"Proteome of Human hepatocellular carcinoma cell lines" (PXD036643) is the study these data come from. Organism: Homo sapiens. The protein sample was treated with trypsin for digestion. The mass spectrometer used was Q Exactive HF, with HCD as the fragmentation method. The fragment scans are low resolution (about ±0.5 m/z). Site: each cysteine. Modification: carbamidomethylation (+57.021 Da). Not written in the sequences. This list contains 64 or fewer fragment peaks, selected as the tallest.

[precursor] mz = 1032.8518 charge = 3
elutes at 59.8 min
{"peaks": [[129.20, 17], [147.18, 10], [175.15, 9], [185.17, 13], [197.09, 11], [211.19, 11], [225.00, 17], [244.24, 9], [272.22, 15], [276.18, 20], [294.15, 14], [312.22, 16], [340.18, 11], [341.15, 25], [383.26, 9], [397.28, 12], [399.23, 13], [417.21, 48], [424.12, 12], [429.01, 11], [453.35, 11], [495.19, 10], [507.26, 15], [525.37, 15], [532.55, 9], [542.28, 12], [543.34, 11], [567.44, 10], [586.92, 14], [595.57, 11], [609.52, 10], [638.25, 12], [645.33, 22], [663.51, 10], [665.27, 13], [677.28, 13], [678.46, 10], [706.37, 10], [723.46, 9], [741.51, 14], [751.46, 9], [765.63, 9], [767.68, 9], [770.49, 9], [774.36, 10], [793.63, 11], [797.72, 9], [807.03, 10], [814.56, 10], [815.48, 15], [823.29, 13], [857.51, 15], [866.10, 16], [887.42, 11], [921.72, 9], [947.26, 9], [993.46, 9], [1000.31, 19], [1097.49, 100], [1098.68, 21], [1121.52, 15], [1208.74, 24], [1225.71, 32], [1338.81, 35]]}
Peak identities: a2 at 147.18; y1 or b2 at 175.15; y2-NH3 at 272.22; b3-H2O at 294.15; b3 at 312.22; b4 or y3-H2O at 399.23; y3 at 417.21; b8 2+ at 429.01; b5-H2O at 495.19; y5 at 645.33; y6 at 774.36; b15-H2O 2+ at 814.56; b15 2+ at 823.29; y7 at 887.42; b9 at 993.46; y8 or b18 2+ at 1000.31; y9 at 1097.49; y9 isotope at 1098.68; b10 at 1121.52; y10 at 1225.71; y11 at 1338.81
ID: SSHSNQTNHKPSPDQIIQPLLELDQNR, 99%
Mods: none
Elemental formula: C130H210N42O46
Monoisotopic mass: 3095.5384 Da
Error: -1.6 ppm
Intensity explained: 46%
Bond coverage: 12 of 26